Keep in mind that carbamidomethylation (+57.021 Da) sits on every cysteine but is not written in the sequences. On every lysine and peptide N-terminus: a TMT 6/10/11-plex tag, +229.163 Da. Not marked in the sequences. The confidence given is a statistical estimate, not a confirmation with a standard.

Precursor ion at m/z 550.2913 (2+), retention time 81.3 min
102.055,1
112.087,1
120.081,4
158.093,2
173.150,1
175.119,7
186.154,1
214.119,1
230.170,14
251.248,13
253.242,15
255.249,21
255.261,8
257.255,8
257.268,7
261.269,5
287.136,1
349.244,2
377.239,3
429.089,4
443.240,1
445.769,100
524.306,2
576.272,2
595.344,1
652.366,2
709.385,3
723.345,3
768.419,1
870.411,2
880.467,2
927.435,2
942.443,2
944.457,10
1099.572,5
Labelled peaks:
ion	m/z
y1	175.119
y6	576.272
y7	723.345
b1	377.239
b2	524.306
b3	595.344
b4	652.366
b5	709.385
y1-NH3	158.093
y2-NH3	287.136
a1	349.244
prec	1099.572
immonium E	102.055
immonium R-NH3	112.087
immonium F	120.081
cleaved tag	230.170
ID: FFAGGSER
ID confidence: 90%
Monoisotopic mass: 1098.5661 Da
Bond coverage: 6 of 7
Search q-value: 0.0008
Organism: Cyprinodon variegatus
Precursor neutral mass: 1098.568 Da

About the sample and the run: The analysed material came from Cyprinodon variegatus. Sample details: run type: fraction series; material: liver; sex: male; TMT mix: 5 ethinyl estradiol 100 ng/L pools and 5 solvent control (DMSO) pools; time: 7 days exposure. Digestion protease: trypsin. Instrument: LTQ Orbitrap Elite.